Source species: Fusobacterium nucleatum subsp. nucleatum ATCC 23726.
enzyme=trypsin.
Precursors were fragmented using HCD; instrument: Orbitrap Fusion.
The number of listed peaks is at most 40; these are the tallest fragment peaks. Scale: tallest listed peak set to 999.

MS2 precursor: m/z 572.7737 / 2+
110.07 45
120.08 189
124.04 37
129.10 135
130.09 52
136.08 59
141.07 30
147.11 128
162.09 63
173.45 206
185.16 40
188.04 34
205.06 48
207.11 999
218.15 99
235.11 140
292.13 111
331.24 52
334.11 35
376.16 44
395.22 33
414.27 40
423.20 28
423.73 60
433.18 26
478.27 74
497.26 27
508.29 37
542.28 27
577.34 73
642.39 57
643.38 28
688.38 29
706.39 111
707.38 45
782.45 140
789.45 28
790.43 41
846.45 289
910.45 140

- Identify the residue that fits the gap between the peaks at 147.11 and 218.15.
  Gap of 71.04 observed, consistent with residue mass 71.04 for alanine (A).

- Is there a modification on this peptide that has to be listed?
  Yes, the peptide has oxidation on M4 and oxidation on M7.

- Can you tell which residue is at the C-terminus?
  The residue is lysine (K).

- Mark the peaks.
  y1 +K	147.11
y2 +A	218.15
y3 +I	331.24
y4 +M(+15.99)	478.27
y5 +V	577.34
y6 +E	706.39
y8 +GM(+15.99)	910.45
b2 +SF	235.11
b3 +G	292.13
y1-H2O	129.10
y1-NH3	130.09
y4-CH4SO	414.27
y6-CH4SO	642.39
y6-H2O	688.38
y8-CH4SO	846.45
a2	207.11
GM(+15.99)E internal	334.11
M(+15.99)EV internal	376.16
imm(F)	120.08

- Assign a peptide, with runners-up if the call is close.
  SFGM(+15.99)EVM(+15.99)IAK - very strong, 99%

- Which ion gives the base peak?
  m/z: 207.11 | Ion: a2 | Description: the first 2 residues (SF), charge 1+, minus CO

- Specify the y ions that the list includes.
  y1, y2, y3, y4, y5, y6 and y8.

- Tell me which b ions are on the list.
  b2 and b3.

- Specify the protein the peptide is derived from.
  3-phosphoglycerate dehydrogenase (EII28_05765, A0A3P1VU96), residues 171 to 180 (other genes whose proteins hold it: 3).